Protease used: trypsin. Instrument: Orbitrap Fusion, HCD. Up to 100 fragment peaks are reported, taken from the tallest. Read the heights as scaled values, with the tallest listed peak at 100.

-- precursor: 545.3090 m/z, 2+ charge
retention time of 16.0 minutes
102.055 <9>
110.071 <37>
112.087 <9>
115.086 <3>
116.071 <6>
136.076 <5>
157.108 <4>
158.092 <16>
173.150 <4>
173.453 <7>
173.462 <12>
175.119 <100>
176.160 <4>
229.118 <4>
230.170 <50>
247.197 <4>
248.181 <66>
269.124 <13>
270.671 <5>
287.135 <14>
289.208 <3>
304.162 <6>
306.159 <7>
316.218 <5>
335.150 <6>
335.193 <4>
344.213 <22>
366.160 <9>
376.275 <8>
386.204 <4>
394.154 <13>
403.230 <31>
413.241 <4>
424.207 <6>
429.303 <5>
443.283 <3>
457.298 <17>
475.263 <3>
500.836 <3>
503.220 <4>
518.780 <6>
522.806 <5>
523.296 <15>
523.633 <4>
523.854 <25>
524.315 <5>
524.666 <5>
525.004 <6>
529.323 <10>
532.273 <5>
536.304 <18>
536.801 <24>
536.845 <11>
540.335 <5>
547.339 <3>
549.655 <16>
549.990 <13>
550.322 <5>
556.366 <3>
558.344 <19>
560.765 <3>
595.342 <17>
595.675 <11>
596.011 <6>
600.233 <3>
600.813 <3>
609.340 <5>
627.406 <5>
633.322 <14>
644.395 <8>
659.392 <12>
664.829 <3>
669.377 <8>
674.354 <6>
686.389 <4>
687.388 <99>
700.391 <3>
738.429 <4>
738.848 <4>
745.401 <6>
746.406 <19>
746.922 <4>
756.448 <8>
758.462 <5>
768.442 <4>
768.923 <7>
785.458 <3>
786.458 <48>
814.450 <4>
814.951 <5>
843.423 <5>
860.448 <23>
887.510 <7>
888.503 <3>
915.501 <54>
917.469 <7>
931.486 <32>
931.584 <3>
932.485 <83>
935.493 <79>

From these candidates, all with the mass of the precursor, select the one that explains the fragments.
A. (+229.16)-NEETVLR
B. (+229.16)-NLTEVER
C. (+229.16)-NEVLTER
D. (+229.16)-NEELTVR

B
A count of matched b and y ions gives 4 for A, 12 for B, 6 for C and 4 for D.

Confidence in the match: secure, 99%
Labelled peaks:
imm E 102.055
imm R-NH3 112.087
y1-H2O 157.108
y1-NH3 158.092
y1 175.119
intact tag 230.170
y2-NH3 287.135
y2 304.162
a1 316.218
b1 344.213
y3-NH3 386.204
y3 403.230
a2 429.303
b2 457.298
y4 532.273
prec-H2O(2+) 536.304
prec-NH3(2+) 536.801
b3-H2O 540.335
b3 558.344
y5 633.322
a4 659.392
b4-H2O 669.377
b4 687.388
y6 746.406
a5 758.462
b5-H2O 768.442
b5 786.458
a6 887.510
b6 915.501